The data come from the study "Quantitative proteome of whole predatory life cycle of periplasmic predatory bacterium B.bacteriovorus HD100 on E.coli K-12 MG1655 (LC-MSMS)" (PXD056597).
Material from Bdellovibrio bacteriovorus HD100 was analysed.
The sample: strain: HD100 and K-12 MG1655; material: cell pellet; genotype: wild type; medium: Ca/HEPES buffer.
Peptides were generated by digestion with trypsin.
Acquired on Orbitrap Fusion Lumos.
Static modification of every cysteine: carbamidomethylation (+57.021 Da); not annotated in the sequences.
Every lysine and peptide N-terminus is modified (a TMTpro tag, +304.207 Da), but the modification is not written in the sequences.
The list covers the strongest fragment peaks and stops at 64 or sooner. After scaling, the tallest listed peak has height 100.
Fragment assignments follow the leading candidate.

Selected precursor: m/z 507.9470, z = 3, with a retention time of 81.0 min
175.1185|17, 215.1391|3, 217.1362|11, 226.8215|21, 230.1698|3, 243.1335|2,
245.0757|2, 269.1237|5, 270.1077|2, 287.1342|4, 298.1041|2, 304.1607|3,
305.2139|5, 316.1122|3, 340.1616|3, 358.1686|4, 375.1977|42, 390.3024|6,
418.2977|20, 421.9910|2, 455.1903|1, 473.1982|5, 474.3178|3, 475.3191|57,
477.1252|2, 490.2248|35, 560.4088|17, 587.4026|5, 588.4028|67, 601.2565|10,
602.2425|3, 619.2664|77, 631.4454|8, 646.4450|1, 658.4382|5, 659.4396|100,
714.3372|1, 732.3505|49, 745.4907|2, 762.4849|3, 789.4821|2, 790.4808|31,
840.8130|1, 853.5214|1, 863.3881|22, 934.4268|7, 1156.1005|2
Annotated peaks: y1 at 175.1185; y2 at 304.1607; y3 at 375.1977; y4 at 490.2248; y5 at 619.2664; y6 at 732.3505; y7 at 863.3881; y8 at 934.4268; b1 at 418.2977; b2 at 475.3191; b3 at 588.4028; b4 at 659.4396; b5 at 790.4808; y2-NH3 at 287.1342; y3-NH3 at 358.1686; y4-NH3 at 473.1982; y5-H2O at 601.2565; y5-NH3 at 602.2425; y6-H2O at 714.3372; a1 at 390.3024; a3 at 560.4088; a4 at 631.4454; a5 at 762.4849; IE-CO internal at 215.1391; IE internal at 243.1335; ED internal at 245.0757; EDA-H2O internal at 298.1041; EDA internal at 316.1122; cleaved tag at 305.2139
ID: IGLAMIEDAER [high, 99%]
Mods: only the fixed ones
Precursor mass error: -0.1 ppm
Bonds covered: 10 of 10
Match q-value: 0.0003
Protein: cysteine synthase (Bd1710, Q6MMC6)
Organism: Bdellovibrio bacteriovorus